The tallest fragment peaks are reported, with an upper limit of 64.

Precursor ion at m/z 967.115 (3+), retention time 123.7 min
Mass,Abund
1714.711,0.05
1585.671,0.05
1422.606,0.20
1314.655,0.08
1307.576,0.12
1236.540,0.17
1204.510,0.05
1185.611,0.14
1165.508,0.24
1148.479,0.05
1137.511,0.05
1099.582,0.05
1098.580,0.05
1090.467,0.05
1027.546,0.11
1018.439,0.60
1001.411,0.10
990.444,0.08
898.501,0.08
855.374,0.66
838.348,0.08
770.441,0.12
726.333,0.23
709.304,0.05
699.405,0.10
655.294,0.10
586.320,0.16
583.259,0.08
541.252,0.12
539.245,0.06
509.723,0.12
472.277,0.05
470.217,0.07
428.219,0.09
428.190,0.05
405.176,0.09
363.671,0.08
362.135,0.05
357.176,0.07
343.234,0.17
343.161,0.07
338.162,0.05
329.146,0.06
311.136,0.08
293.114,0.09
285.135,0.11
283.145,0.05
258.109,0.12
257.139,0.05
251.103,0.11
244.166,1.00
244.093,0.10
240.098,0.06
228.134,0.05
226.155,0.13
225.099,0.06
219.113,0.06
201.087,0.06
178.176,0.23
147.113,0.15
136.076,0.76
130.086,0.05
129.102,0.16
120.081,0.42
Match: HFANANAEYFAADYESAEQALNEVPK
Estimated confidence: 99%
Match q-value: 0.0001
Measured neutral mass: 2898.323 Da
Fragment assignments: 147.113 is y1, 244.166 is y2, 343.234 is y3, 472.277 is y4, 586.320 is y5, 699.405 is y6, 770.441 is y7, 898.501 is y8, 1027.546 is y9, 1098.580 is y10, 1185.611 is y11, 1314.655 is y12, 285.135 is b2, 470.217 is b4, 541.252 is b5, 655.294 is b6, 726.333 is b7, 363.671 is b7(2+), 855.374 is b8, 428.190 is b8(2+), 1018.439 is b9, 509.723 is b9(2+), 1165.508 is b10, 583.259 is b10(2+), 1236.540 is b11, 1307.576 is b12, 1422.606 is b13, 1585.671 is b14, 1714.711 is b15, 1001.411 is b18(2+), 129.102 is y1-H2O, 130.086 is y1-NH3, 226.155 is y2-H2O, 338.162 is b3-H2O, 709.304 is b7-NH3, 838.348 is b8-NH3, 1148.479 is b10-NH3, 257.139 is a2, 990.444 is a9, 1137.511 is a10, 201.087 is int AE, 219.113 is int FA, 228.134 is int LN, 240.098 is int EQ-H2O, 244.093 is int NE, 258.109 is int EQ, 293.114 is int EY, 311.136 is int AEQ-H2O, 329.146 is int AEQ, 343.161 is int NEV, 357.176 is int LNE, 405.176 is int FAAD, 120.081 is imm. F, 136.076 is imm. Y, 1099.582 is y10 isotope

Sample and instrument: Digestion was done with trypsin. Spectra were recorded on Orbitrap Fusion Lumos using HCD fragmentation.